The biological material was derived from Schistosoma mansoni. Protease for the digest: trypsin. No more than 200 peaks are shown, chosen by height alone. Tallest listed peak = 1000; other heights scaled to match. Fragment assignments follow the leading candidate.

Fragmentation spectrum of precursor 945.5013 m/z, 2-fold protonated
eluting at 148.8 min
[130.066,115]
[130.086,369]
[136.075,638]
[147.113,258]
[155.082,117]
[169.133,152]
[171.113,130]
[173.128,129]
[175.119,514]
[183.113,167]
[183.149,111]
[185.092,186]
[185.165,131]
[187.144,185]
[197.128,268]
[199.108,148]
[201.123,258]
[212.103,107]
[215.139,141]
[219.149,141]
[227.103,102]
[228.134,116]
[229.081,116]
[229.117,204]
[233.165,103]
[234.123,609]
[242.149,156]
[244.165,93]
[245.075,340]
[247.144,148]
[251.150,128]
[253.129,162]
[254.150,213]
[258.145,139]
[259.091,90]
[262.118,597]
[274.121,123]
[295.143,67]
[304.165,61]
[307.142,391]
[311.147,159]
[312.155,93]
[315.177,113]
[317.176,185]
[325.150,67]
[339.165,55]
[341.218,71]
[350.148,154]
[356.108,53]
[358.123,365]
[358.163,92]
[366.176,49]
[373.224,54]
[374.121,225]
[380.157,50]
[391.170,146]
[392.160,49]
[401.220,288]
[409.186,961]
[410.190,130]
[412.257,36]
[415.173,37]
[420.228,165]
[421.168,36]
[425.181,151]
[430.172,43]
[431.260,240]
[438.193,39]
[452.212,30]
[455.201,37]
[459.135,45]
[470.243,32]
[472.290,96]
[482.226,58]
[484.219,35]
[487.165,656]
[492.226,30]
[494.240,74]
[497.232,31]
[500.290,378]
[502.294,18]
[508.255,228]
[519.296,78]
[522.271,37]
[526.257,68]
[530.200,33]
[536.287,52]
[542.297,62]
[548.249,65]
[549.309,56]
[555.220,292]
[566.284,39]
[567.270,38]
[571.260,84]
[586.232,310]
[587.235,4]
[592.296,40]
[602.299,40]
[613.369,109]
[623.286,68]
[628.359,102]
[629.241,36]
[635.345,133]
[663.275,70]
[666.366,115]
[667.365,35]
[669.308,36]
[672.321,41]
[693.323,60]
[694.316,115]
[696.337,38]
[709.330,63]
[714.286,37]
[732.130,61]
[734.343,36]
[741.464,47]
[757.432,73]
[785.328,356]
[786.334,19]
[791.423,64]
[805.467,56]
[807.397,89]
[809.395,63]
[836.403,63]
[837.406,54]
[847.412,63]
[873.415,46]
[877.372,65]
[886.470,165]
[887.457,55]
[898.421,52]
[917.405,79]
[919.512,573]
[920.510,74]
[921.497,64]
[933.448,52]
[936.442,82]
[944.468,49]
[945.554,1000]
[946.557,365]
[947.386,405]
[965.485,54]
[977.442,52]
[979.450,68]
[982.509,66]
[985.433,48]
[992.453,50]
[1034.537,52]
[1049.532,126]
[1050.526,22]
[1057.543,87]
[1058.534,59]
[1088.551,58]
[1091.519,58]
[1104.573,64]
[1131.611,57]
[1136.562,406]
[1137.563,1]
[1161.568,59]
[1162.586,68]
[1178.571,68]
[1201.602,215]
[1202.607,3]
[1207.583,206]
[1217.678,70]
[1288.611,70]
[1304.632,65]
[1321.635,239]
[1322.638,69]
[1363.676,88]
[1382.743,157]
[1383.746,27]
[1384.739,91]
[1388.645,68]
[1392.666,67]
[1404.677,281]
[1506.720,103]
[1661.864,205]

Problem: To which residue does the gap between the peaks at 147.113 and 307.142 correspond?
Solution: gap=160.029; residue=cysteine (C) with carbamidomethylation; residue mass=160.031

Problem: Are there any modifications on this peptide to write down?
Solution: Reportable modification: yes; carbamidomethylation on C15.

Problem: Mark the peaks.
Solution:
147.113,y1 +K
307.142,y2 +C(+57.02)
420.228,y3 +I
519.296,y4 +V
666.366,y5 +F
919.512,y8 +PGV
1382.743,y12
262.118,b2 +NF
409.186,b3 +F
508.255,b4 +V
130.086,y1-NH3
1217.678,y11-H2O
391.170,b3-H2O
392.160,b3-NH3
526.257,b9-NH3(2+)
234.123,a2
254.150,internal-PGV
304.165,internal-GVF
401.220,internal-PGVF
613.369,internal-PGVFVI
410.190,b3 13C
667.365,y5 13C
920.510,y8 13C
1383.746,y12 13C

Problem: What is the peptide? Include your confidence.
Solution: NFFVFTSKPGVFVIC(+57.02)K
P(correct): 99%

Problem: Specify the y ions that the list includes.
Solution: y1, y2, y3, y4, y5, y8 and y12.